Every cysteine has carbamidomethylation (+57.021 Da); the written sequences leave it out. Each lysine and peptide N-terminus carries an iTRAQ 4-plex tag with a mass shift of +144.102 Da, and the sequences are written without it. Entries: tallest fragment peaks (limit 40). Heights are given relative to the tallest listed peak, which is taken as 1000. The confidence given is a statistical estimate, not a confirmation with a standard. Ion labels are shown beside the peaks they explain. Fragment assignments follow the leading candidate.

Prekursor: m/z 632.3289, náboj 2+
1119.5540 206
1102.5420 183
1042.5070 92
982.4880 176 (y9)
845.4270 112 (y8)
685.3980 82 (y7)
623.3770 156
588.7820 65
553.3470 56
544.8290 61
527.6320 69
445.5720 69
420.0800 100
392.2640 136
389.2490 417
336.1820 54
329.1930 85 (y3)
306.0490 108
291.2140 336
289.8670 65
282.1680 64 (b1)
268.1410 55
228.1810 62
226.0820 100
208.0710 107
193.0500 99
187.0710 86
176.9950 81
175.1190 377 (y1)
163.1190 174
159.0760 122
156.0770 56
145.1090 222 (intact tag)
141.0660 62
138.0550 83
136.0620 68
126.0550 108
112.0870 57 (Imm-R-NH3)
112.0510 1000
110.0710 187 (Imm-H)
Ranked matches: {"HHCAAITPGR": "confident, 99%"}
Calculated monoisotopic mass: 1262.6424 Da | Explained intensity: 23% | Cleavages seen: 5 of 9 | Order not shown by the fragments: A4-T7, P8-G9

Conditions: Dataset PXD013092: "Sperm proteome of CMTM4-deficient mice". Sample source (organism): Mus musculus. The sample: material: sperm; itraq mix: Cmtm4 knockout and wild type. The protease here was trypsin. Acquisition was done on Q Exactive.